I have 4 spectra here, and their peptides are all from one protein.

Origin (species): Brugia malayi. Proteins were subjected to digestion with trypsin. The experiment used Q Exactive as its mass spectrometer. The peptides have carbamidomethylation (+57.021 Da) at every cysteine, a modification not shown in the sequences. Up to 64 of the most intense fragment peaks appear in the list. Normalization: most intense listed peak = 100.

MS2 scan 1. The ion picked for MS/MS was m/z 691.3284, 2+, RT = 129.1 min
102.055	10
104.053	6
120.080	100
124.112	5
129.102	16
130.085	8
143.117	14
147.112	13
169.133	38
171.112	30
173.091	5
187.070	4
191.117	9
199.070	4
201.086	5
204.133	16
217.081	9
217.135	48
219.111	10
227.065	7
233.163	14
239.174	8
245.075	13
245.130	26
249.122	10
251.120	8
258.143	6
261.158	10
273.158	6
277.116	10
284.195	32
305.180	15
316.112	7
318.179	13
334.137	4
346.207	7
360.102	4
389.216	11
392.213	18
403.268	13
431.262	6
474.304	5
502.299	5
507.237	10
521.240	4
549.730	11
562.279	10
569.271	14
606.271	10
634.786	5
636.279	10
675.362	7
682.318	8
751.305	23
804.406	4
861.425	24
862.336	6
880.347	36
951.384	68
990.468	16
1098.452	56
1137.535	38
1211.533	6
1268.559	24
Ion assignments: 102.055 is Imm-E, 120.080 is Imm-F, 129.102 is y1-H2O+, 130.085 is y1-NH3+, 143.117 is a2+, 147.112 is y1+, 171.112 is b2+, 173.091 is int AE-CO, 191.117 is int FA-CO, 201.086 is int AE, 204.133 is y2+, 217.081 is int ED-CO, 219.111 is int FA, 227.065 is int ED-H2O, 233.163 is int LF-CO, 245.075 is int ED, 261.158 is int LF, 284.195 is b3+, 305.180 is y3+, 316.112 is int AED, 318.179 is int GLF, 360.102 is int DED, 389.216 is int GLFA, 392.213 is y4+, 403.268 is a4+, 431.262 is b4+, 474.304 is a5+, 502.299 is b5+, 507.237 is y5+, 549.730 is y10++, 606.271 is y11++, 634.786 is y12++, 636.279 is y6+, 682.318 is precursor-H2O++, 751.305 is y7+, 862.336 is y8-H2O+, 880.347 is y8+, 951.384 is y9+, 1098.452 is y10+, 1211.533 is y11+, 1268.559 is y12+
Peptide candidates:
  IGLFAEDEDSTGK - confident, 99%
Apparently also in the isolation window: IMFEGELSEAQK/2 at m/z 691.34, with 245.130 is b2+, 346.207 is y3+, 521.240 is b4+, 562.279 is y5+, 675.362 is y6+, 804.406 is y7+, 861.425 is y8+, 990.468 is y9+, 1137.535 is y10+

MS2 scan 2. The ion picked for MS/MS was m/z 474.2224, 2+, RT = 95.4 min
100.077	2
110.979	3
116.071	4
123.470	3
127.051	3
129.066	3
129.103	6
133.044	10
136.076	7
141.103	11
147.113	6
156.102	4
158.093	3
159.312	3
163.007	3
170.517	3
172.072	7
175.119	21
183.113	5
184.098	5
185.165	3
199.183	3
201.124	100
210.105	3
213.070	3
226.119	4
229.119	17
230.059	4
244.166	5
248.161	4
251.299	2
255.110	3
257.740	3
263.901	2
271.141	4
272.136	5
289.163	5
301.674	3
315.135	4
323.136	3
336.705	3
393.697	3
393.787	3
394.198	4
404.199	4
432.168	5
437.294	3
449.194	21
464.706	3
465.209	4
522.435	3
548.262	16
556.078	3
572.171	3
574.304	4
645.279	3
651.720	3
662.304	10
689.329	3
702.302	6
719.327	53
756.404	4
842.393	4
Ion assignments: 133.044 is Imm-C(cam), 158.093 is y1-NH3+, 172.072 is int GN, 175.119 is y1+, 201.124 is a2+, 229.119 is b2+, 271.141 is int GNV, 272.136 is y2-NH3+, 289.163 is y2+, 432.168 is y3-NH3+, 449.194 is y3+, 548.262 is y4+, 645.279 is y5-NH3+, 662.304 is y5+, 702.302 is y6-NH3+, 719.327 is y6+
Peptide candidates:
  DLGNVCNR - confident, 99%

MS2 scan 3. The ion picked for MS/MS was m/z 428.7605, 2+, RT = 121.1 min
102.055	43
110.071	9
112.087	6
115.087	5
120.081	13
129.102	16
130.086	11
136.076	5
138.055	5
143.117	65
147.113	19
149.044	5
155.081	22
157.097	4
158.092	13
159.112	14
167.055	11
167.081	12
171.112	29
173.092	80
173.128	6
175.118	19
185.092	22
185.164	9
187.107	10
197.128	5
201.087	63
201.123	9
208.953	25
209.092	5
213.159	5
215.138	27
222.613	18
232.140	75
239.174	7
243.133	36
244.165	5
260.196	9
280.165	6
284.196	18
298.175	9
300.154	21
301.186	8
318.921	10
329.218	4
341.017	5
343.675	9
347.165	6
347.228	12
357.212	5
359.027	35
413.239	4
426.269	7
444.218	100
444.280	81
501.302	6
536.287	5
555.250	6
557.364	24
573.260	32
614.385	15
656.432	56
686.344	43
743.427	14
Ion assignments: 102.055 is Imm-E, 129.102 is y1-H2O+, 130.086 is y1-NH3+, 147.113 is y1+, 173.092 is a2+, 201.087 is b2+, 260.196 is y2+, 280.165 is int IPS-H2O, 298.175 is int IPS, 300.154 is b3+, 329.218 is y3-H2O+, 347.228 is y3+, 413.239 is b4+, 426.269 is y4-H2O+, 444.280 is y4+, 557.364 is y5+, 656.432 is y6+
Peptide candidates:
  AEVIPSIK - confident, 99%
Apparently also in the isolation window: GLLEPDGR/2 at m/z 428.73, with 171.112 is b2+, 175.118 is y1+, 232.140 is y2+, 284.196 is b3+, 347.165 is y3+, 444.218 is y4+, 573.260 is y5+, 686.344 is y6+

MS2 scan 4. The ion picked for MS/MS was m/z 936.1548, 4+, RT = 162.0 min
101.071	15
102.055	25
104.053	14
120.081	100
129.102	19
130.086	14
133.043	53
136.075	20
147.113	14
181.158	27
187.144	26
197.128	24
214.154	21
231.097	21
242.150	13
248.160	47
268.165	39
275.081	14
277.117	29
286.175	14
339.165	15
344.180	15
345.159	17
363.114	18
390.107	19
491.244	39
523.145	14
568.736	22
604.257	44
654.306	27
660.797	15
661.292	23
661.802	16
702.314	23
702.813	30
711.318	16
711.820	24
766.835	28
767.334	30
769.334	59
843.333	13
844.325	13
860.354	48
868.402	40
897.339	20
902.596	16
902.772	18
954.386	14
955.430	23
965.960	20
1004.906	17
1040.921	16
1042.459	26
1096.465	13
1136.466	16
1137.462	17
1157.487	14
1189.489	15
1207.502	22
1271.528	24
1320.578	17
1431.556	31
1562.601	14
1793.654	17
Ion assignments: 101.071 is a1+, 102.055 is Imm-E, 104.053 is Imm-M, 120.081 is Imm-F, 129.102 is y1-H2O+, 130.086 is y1-NH3+, 133.043 is Imm-C(cam), 136.075 is Imm-Y, 147.113 is y1+, 214.154 is a2+, 231.097 is int TE, 242.150 is b2+, 248.160 is y2+, 268.165 is int ALT-H2O, 275.081 is int NC, 277.117 is int EF, 286.175 is int ALT, 339.165 is b3-NH3+, 344.180 is int LTE, 345.159 is int ICA, 363.114 is int CAM, 390.107 is int CND, 491.244 is y4+, 523.145 is int CAMC, 654.306 is y5+, 769.334 is y6+, 843.333 is b8-NH3+, 860.354 is b8+, 868.402 is y7+, 897.339 is y15++, 955.430 is y8+, 1042.459 is y9+, 1096.465 is y19++, 1136.466 is b10+, 1137.462 is b10+ isotope, 1157.487 is y10+, 1189.489 is b11-H2O+, 1207.502 is b11+, 1271.528 is y11+, 1320.578 is b12+, 1431.556 is y12+, 1562.601 is y13+, 1793.654 is y15+
Peptide candidates:
  QINCASGEFEALTELATICAMCNDSSVDYNETK - confident, 99%

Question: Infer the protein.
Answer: Calcium-transporting ATPase (bma-sca-1, A0A0I9R347).

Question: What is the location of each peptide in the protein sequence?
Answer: QINCASGEFEALTELATICAMCNDSSVDYNETK (404-436), DLGNVCNR (471-478), AEVIPSIK (607-614), IGLFAEDEDSTGK (641-653).

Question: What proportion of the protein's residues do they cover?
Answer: The sequence coverage is 62 of 1065 residues, equal to 6%.